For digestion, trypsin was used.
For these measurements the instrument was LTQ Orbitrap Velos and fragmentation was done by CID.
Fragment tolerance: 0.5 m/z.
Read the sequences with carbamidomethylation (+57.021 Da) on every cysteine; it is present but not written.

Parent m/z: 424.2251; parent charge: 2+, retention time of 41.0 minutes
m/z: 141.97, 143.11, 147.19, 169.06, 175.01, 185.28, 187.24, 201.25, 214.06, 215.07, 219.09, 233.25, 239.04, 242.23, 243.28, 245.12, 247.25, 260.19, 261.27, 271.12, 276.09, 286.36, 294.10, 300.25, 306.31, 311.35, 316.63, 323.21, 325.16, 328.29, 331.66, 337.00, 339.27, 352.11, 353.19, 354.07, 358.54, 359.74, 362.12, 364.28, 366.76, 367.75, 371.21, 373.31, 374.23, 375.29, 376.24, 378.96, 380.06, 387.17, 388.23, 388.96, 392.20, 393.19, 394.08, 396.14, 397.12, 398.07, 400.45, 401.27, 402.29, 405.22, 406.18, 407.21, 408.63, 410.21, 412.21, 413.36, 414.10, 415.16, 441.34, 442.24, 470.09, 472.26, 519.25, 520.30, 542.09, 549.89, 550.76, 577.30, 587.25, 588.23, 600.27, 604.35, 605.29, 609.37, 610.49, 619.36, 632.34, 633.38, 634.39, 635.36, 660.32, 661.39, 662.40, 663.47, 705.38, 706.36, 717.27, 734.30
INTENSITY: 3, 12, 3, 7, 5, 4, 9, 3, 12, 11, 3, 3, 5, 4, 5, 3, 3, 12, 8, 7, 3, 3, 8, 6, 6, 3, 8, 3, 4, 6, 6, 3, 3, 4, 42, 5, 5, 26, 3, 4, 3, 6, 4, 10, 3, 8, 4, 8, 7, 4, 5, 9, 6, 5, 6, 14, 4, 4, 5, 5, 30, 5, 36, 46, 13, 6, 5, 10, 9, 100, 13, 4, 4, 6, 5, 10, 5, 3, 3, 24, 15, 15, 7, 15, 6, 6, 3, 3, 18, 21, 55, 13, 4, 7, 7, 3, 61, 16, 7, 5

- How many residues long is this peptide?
  The peptide is 9 residues long.

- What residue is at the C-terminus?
  It is arginine (R).

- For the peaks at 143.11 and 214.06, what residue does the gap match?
  Gap of 70.95 observed, consistent with residue mass 71.04 for alanine (A).

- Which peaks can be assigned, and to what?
  y3 +TMR = 407.21; y4 +I = 520.30; y5 +G = 577.30; y6 +G = 634.39; y7 +A = 705.38; y7²⁺ = 353.19; y8²⁺ +A = 388.96; b2 +AA = 143.11; b3 +A = 214.06; b4 +G = 271.12; b6 +GI = 441.34; p-H2O²⁺ = 415.16; b6 M+1 = 442.24; y6 M+1 = 635.36; y7 M+1 = 706.36

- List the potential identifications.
  AAAGGITMR
Match probability: 99%
Other possibilities: -

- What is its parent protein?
  Small ribosomal subunit protein uS2 (rpsB, Q1D1H9), residues 2 to 10.

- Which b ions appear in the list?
  b2, b3, b4 and b6.